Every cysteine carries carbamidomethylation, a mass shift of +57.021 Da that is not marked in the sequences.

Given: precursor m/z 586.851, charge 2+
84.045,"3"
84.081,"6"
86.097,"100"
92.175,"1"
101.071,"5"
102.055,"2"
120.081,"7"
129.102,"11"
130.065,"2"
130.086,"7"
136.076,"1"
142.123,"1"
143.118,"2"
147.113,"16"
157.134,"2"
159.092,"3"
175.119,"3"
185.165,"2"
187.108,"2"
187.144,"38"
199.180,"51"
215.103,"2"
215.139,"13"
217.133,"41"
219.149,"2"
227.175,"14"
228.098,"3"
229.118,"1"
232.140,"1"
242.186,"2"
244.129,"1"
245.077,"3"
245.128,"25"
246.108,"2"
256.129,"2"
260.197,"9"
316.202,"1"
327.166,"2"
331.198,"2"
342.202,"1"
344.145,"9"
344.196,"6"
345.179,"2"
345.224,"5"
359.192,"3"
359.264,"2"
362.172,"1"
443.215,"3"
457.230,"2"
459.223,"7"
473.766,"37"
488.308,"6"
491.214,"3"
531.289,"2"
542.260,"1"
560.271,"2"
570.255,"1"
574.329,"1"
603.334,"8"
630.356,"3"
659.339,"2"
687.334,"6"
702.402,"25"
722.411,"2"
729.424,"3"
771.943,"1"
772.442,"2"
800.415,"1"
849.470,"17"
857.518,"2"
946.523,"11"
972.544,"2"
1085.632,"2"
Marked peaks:
* 84.05 = E-H2O immonium
* 84.08 = K-NH3 immonium
* 86.10 = L/I immonium
* 102.06 = E immonium
* 120.08 = F immonium
* 129.10 = y1-H2O
* 130.09 = y1-NH3
* 147.11 = y1
* 187.11 = VD-CO internal
* 199.18 = a2
* 215.10 = VD internal
* 217.13 = PF-CO internal
* 227.18 = b2
* 229.12 = EV internal
* 242.19 = y2-H2O
* 245.08 = DE internal
* 245.13 = PF internal
* 260.20 = y2
* 342.20 = EVL internal
* 344.15 = VDE internal
* 344.20 = PFV internal
* 359.26 = y3
* 362.17 = FVD internal
* 443.22 = VDEV internal
* 457.23 = DEVL internal
* 459.22 = PFVD internal
* 473.77 = y8++
* 488.31 = y4
* 491.21 = FVDE internal
* 603.33 = y5
* 687.33 = PFVDEV internal
* 702.40 = y6
* 849.47 = y7
* 946.52 = y8
Assignment: ILPFVDEVLK 0.99
Modified residues: none | Molecular formula: C57H93N11O15 | Calculated monoisotopic mass: 1171.6853 Da | Explained intensity: 78% | Residues the ladder does not order: none
Another precursor seems to contribute: TLVSSAIIDKVVADLGR, charge 3, m/z 586.35; its peaks: y1 175.12, b2 215.14, y2 232.14, y3 345.22, y5 531.29, y6 630.36, y7 729.42, y8 857.52, y9 972.54, y10 1085.63

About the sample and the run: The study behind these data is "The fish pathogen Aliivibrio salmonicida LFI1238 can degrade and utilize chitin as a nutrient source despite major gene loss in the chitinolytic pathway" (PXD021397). The sample comes from Aliivibrio salmonicida LFI1238. Experimental condition: strain: LFI1238; medium: minimal medium with 1% beta-chitin as sole carbon source; time: mid-exponential phase. Proteins were digested with trypsin. Fragment spectra were generated by HCD and measured on Q Exactive.